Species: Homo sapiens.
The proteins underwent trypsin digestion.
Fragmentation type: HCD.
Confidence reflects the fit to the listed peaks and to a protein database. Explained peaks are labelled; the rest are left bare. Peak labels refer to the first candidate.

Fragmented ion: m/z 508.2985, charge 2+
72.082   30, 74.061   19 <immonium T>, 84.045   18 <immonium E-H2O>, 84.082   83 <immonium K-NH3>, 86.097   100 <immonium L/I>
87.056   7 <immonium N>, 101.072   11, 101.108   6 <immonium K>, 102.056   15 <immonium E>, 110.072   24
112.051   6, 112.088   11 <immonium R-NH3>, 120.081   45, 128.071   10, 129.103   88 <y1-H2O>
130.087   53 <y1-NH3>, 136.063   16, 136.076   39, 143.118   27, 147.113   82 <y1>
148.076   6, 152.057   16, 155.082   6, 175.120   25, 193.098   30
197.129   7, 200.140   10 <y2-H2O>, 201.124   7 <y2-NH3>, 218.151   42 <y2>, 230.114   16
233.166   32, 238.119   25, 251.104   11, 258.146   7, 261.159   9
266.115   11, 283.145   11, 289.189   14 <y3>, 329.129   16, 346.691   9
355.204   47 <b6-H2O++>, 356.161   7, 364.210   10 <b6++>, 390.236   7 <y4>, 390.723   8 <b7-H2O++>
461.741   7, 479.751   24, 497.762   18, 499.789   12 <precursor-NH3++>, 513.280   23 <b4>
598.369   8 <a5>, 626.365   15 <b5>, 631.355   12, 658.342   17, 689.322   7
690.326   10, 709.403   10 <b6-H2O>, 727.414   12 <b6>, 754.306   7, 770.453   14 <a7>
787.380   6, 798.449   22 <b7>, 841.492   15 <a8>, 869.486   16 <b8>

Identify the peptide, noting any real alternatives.
1) RELNITAAK (near certain, 99%)

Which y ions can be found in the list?
y1, y2, y3 and y4.